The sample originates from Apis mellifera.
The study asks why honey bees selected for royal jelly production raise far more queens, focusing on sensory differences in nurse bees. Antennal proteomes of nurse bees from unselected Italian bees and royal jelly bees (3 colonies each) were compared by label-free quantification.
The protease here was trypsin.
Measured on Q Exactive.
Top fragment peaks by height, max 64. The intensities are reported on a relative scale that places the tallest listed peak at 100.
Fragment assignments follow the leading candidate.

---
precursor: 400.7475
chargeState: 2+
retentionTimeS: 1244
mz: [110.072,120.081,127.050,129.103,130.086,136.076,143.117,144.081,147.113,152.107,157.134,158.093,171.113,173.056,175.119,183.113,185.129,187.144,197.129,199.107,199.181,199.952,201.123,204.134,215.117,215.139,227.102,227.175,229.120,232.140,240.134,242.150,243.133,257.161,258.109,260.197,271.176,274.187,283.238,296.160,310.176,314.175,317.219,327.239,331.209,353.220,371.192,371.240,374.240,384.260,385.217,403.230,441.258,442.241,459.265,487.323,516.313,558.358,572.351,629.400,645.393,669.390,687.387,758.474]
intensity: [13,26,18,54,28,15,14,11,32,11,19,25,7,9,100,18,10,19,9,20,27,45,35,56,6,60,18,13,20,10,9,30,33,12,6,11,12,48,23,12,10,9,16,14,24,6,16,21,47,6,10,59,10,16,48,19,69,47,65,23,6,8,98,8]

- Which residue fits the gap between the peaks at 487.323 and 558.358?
  The gap comes to 71.035. The residue that fits is alanine (A), residue mass 71.037.

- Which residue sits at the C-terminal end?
  K (lysine).

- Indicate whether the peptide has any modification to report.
  Nope.

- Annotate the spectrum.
  m/z 129.10: y1-H2O
m/z 130.09: y1-NH3
m/z 147.11: y1
m/z 204.13: y2
m/z 215.14: a2
m/z 242.15: internal-ALG
m/z 243.13: b2
m/z 271.18: y6-NH3^2
m/z 296.16: b3-H2O
m/z 314.18: b3
m/z 317.22: y3
m/z 371.19: internal-EALG
m/z 374.24: y4
m/z 487.32: y5
m/z 558.36: y6
m/z 669.39: y7-H2O

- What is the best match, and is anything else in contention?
  IEALGIGK
Probability correct: 99%
Other possibilities: none

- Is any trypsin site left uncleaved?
  No missed cleavages.

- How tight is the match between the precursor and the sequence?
  The expected m/z is 400.7475, making the error +0.1 ppm.